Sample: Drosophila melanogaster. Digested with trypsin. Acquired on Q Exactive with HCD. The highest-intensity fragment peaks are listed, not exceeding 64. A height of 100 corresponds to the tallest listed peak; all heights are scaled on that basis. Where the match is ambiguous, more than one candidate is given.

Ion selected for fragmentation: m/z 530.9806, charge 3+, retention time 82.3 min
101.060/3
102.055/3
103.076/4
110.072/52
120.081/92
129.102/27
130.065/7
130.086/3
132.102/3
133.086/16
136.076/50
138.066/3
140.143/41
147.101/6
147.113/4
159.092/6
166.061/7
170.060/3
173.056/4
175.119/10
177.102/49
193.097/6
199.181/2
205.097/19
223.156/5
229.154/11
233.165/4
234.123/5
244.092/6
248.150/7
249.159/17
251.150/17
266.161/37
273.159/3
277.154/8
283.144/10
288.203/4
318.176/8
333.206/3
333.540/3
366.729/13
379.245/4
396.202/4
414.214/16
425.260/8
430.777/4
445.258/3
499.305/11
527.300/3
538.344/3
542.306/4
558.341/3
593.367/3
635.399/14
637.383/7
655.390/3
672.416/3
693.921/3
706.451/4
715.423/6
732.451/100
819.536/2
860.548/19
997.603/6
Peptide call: GFIYIHKPPLHIR
Reliability: very strong
Modified residues: none; Calculated monoisotopic mass: 1589.9195 Da; Precursor error: +0.3 ppm; Share of listed intensity explained: 73%; Cleavages seen: 10 of 12; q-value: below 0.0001; Protein: FACT complex subunit Ssrp1 (Ssrp, Q05344); Protein positions: 358-370; Neutral mass: 1589.920 Da; Order not fixed by the main ion series: G1-F2, Y4-I5
Assigned peaks: 175.119 [y1], 288.203 [y2], 425.260 [y3], 538.344 [y4], 635.399 [y5], 732.451 [y6], 366.729 [y6++], 860.548 [y7], 430.777 [y7++], 997.603 [y8], 499.305 [y8++], 637.383 [y10++], 693.921 [y11++], 205.097 [b2], 318.176 [b3], 527.300 [b9++], 715.423 [y6-NH3], 177.102 [a2], 223.156 [internal IH-CO], 249.159 [internal IY-CO], 251.150 [internal IH], 266.161 [internal HK], 277.154 [internal IY], 379.245 [internal IHK], 414.214 [internal YIH], 445.258 [internal PPLH], 542.306 [internal YIHK], 558.341 [internal PPLHI], 110.072 [immonium H], 120.081 [immonium F], 136.076 [immonium Y]